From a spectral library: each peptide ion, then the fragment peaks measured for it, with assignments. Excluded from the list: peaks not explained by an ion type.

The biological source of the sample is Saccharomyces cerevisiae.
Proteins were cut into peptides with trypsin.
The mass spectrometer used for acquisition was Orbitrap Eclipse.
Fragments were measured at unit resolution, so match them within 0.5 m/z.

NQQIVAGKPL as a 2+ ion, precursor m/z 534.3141
229.2	498	y2
413.2	788	y8²⁺
485.2	539	y5
525.3	998	parent-H2O²⁺
583.2	233	b5
637.3	201	b6-NH3
654.3	163	b6
693.4	153	b7-H2O
694.4	156	b7-NH3
711.4	152	b7
825.5	268	y8
839.5	999	b8
840.5	425	b8 iso1
Est. probability: 98%